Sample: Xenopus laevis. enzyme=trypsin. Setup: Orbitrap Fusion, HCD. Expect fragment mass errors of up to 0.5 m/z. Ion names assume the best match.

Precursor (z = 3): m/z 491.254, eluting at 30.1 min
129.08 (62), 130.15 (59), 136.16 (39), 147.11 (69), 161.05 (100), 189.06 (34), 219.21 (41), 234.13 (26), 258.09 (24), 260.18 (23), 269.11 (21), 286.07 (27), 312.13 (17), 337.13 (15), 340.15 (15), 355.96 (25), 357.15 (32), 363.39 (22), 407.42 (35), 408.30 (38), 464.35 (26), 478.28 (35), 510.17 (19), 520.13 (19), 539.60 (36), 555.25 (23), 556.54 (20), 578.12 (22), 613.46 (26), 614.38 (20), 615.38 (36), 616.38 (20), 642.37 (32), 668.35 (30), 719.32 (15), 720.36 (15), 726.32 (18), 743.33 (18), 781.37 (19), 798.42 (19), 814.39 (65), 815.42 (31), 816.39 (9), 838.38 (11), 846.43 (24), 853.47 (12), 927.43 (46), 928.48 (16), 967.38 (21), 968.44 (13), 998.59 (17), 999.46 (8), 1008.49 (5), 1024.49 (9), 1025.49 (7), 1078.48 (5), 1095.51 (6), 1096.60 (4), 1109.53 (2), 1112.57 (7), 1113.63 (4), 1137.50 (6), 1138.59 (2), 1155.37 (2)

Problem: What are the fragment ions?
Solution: y1 at 147.11 | y2 at 260.18 | y4 at 478.28 | y5 at 615.38 | y6 at 743.33 | y7 at 814.39 | y8 at 927.43 | y8++ at 464.35 | y9 at 998.59 | y10 at 1112.57 | y12++ at 642.37 | b2 at 189.06 | y1-H2O at 129.08 | y6-NH3 at 726.32 | y10-NH3 at 1095.51 | a2 at 161.05 | y3 or y7++ at 407.42 | y7 iso1 at 815.42 | y8 iso1 at 928.48 | y9 iso1 at 999.46 | y10-NH3 iso1 at 1096.60 | y10 iso1 at 1113.63

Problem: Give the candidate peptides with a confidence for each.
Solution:
1. GMGNNALAQHAFIK (confidence 0.99)

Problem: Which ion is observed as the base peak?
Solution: The signal at m/z 161.05 corresponds to a2, namely the first 2 residues (GM), charge 1+, minus CO.

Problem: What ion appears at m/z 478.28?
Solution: m/z 478.28 is labelled y4, which refers to the last 4 residues (AFIK), charge 1+.

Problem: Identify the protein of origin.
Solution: Tetratricopeptide repeat protein 37 (ttc37, Q6DFB8), residues 839 to 852; it is shared, with other genes numbering 2.